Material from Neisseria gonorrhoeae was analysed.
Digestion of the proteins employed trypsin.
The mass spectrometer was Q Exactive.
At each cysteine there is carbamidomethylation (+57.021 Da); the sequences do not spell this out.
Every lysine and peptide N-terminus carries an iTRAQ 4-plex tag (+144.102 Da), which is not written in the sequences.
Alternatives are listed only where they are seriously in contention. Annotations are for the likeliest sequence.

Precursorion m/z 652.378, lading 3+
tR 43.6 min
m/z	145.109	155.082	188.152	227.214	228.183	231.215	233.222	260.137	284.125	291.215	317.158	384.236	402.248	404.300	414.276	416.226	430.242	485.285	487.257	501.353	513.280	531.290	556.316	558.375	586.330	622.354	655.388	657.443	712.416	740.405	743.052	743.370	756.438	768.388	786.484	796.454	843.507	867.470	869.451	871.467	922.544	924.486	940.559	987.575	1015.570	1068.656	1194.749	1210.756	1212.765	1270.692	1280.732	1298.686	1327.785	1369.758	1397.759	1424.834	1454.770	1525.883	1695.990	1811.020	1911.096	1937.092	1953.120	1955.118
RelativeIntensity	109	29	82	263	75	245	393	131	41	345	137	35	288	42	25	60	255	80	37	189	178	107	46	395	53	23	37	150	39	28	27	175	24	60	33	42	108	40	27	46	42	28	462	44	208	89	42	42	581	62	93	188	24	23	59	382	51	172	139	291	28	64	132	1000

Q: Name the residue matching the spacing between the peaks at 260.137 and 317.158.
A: The difference is 57.021, which corresponds to glycine (G), residue mass 57.021.

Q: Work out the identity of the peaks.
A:
  291.215 y1 +K
  404.300 y2 +I
  501.353 y3 +P
  558.375 y4 +G
  657.443 y5 +V
  786.484 y6 +E
  843.507 y7 +G
  940.559 y8 +P
  1212.765 y9 +K
  1327.785 y10 +D
  1424.834 y11 +P
  1525.883 y12 +T
  1695.990 y14 +GI
  260.137 b1 +D
  317.158 b2 +G
  430.242 b3 +I
  531.290 b4 +T
  743.370 b6 +PD
  1015.570 b7 +K
  1298.686 b10 +PGE
  1397.759 b11 +V
  1454.770 b12 +G
  922.544 y8-H2O
  1194.749 y9-H2O
  655.388 y10-H2O^2+
  513.280 b4-H2O
  402.248 a3
  987.575 a7
  1270.692 a10
  1369.758 a11
  1955.118 precursor
  155.082 int. PG
  284.125 int. PGE
  485.285 int. PDK
  586.330 int. TPDK
  145.109 whole tag

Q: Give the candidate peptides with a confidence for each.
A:
  DGITPDKPGEVGPIK, probability 99%

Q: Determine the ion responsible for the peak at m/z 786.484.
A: What appears at m/z 786.484 is y6, namely the last 6 residues (EVGPIK), charge 1+.

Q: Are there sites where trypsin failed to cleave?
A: No missed sites.

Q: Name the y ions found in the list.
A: y1, y2, y3, y4, y5, y6, y7, y8, y9, y10, y11, y12 and y14.

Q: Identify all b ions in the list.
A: b1, b2, b3, b4, b6, b7, b10, b11 and b12.